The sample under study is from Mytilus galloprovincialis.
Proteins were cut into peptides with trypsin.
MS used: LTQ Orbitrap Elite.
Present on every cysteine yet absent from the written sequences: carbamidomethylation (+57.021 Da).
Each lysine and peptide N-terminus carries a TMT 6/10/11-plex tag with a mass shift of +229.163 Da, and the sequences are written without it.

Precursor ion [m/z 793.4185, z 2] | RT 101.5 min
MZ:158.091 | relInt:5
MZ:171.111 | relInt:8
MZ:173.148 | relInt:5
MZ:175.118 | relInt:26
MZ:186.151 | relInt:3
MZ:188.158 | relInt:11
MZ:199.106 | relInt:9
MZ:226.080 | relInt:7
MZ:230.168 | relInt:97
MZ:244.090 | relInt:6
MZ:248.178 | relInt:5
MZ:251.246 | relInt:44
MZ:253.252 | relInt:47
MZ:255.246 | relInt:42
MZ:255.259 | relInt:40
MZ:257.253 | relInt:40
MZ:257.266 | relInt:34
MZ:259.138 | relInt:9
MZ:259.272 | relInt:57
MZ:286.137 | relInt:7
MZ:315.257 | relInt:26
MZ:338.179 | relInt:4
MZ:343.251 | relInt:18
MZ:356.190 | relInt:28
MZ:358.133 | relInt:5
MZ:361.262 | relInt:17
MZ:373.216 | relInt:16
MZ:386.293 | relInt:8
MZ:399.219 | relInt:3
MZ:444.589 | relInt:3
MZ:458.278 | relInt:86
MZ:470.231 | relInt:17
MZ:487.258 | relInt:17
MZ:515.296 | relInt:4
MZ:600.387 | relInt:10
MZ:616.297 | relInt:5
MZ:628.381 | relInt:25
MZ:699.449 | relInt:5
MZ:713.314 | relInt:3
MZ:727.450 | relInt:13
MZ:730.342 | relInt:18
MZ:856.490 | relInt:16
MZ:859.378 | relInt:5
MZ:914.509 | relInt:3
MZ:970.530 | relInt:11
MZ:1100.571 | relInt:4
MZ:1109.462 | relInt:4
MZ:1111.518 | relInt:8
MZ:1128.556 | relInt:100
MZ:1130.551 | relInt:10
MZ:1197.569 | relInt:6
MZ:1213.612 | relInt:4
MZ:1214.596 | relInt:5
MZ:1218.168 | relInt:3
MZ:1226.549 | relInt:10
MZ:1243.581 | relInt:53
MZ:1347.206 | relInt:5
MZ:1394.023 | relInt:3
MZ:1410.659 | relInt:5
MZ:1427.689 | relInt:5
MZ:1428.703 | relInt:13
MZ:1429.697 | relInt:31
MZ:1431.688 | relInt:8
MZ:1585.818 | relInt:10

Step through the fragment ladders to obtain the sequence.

Precursor neutral mass is 1584.822 Da (m/z 793.4185, charge state 2+).

y ladder, starting at 19.018 for water plus a proton, read from the C-terminus:
y1 175.118: +156.100 = R
y3 373.216: +198.098 = a gap, perhaps P + T
y4 487.258: +114.042 = N
y5 616.297: +129.039 = E
y6 730.342: +114.045 = N
y7 859.378: +129.036 = E
y? 1128.556: +269.178 = a gap, perhaps L/I + R
y? 1243.581: +115.025 = possibly D
Remainder from the last y ion to MH+: 342.25 = L/I with the terminal +229.16

b series, read from the N-terminus, starting from a proton (1.007):
b1 343.251: +342.244 = L/I with the terminal +229.16
b2 458.278: +115.027 = possibly D
b3 515.296: +57.018 = G
b4 628.381: +113.085 = L/I
b5 727.450: +99.069 = V
b6 856.490: +129.040 = E
b7 970.530: +114.040 = N
b9 1213.612: +243.082 = a gap, perhaps D + Q, or E + N, or G + W
The whole peptide (MH+ - H2O) lies 354.21 above the last b ion, matching unidentified residues

Sequence with mass gaps: L[gap 115.027]GLVENEN[gap 198.098]R. Each L may be isoleucine.

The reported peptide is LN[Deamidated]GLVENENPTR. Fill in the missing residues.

Gap 115.027 -> N[Deamidated] (115.027)
Gap 198.098 -> PT (198.100)
The peptide's calculated mass is 1584.831 Da.

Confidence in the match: confident
Fragment matches:
y10 1128.556
whole tag 230.168
b2 458.278
y11 1243.581
y3-17 356.190
a1 315.257
y1 175.118
b4 628.381
b1 343.251
y6 730.342
y4 487.258
y4-17 470.231
b6 856.490
y3 373.216
b5 727.450
b7 970.530
y11-17 1226.549
precursor 1585.818
a4 600.387
y2-17 259.138
int PT 199.106
int GL 171.111
y10-17 1111.518
int EN-18 226.080
int N[Deamidated]GL 286.137
int EN 244.090
a5 699.449
y1-17 158.091
y7 859.378
y5 616.297
int NEN 358.133
b3 515.296
b9 1213.612
y6-17 713.314
int GLVE 399.219